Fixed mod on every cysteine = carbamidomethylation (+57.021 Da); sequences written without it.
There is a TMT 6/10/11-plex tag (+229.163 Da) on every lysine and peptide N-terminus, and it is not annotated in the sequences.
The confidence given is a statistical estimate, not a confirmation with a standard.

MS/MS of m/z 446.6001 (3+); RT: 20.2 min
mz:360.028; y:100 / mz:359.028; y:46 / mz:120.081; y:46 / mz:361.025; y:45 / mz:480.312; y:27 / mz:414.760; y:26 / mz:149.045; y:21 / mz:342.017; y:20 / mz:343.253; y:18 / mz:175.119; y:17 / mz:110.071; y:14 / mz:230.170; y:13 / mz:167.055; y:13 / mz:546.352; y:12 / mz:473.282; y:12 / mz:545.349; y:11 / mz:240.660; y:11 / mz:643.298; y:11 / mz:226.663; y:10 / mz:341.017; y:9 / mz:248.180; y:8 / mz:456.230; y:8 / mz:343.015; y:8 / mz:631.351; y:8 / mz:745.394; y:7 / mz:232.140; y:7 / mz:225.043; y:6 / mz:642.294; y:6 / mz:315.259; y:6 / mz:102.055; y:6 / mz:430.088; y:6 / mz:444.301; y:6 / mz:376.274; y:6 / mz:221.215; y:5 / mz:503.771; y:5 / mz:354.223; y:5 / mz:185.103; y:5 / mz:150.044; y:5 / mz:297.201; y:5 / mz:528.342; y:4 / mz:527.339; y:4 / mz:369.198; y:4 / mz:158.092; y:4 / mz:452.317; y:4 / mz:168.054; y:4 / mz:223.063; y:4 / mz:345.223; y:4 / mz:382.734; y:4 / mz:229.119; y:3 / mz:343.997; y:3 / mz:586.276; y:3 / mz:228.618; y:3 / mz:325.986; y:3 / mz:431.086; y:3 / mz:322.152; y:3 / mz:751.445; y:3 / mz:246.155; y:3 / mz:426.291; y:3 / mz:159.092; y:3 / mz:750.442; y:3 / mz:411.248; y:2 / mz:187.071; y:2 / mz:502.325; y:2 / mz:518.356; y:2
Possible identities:
- IHLNGTGAVAR	99%
Elemental formula: C55[13C]4H101N18[15N]O16; Theoretical neutral mass: 1336.7778 Da; Mass error: +0.5 ppm; Bonds covered: 9 of 10; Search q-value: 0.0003; Protein: SufD family Fe-S cluster assembly protein (DQK91_11755, A0A6P1ZIQ2); Protein positions: 230-240; Species: Oceanidesulfovibrio marinus; Precursor neutral mass: 1336.778 Da
Ion assignments:
y1: 175.119
y2: 246.155
y3: 345.223
y5: 473.282
y7: 631.351
y8: 745.394
b1: 343.253
b2: 480.312
b2(2+): 240.660
b3(2+): 297.201
b4(2+): 354.223
b5(2+): 382.734
y1-NH3: 158.092
a1: 315.259
a2: 452.317
imm H: 110.071
cleaved tag: 230.170

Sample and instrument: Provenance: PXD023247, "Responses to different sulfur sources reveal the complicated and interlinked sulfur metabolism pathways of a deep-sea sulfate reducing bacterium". The sample comes from Oceanidesulfovibrio marinus. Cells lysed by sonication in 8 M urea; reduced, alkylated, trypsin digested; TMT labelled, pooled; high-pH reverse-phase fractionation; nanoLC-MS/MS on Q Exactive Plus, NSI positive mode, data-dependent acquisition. Experimental condition: run type: fraction series; strain: CS1; material: cells. For digestion, trypsin was used. MS instrument: Q Exactive Plus | fragmentation: HCD.